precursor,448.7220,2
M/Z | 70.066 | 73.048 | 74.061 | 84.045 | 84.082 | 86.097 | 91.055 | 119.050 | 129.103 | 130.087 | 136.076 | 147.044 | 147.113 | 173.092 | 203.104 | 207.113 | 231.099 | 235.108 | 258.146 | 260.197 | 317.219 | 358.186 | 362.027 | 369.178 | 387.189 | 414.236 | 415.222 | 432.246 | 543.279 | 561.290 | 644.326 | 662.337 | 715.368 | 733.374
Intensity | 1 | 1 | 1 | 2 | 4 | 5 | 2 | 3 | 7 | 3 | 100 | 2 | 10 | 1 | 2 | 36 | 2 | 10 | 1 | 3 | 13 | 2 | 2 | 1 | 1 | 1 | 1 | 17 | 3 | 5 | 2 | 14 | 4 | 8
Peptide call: YATEN[+0.9840]GLK (0.99)
PTMs: deamidation on N5 | Monoisotopic mass: 895.4287 Da | Precursor mass error: +0.8 ppm | Bond coverage: 7 of 7 | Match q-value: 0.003 | Organism: Gibberella zeae | Neutral mass: 895.429 Da | Residues the ladder does not order: none
Peak identities:
mz,ion
74.061,Imm-T
84.045,Imm-E-H2O
84.082,Imm-K-NH3
86.097,Imm-L/I
129.103,y1-H2O
130.087,y1-NH3
136.076,Imm-Y
147.113,y1
173.092,internal-AT
203.104,internal-TE-CO
207.113,a2
231.099,internal-TE
235.108,b2
260.197,y2
317.219,y3
358.186,y7-H2O++
414.236,y4-H2O
415.222,y4-NH3
432.246,y4
543.279,y5-H2O
561.290,y5
644.326,y6-H2O
662.337,y6
715.368,y7-H2O
733.374,y7

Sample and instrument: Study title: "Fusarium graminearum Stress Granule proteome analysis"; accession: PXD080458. The sample analysed here came from Fusarium graminearum. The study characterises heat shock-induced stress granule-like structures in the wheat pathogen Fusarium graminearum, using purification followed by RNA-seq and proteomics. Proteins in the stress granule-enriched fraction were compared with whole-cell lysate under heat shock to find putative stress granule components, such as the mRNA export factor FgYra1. The sample: extract: stress granule-enriched fraction. Digestion: trypsin. These spectra were measured on Q Exactive.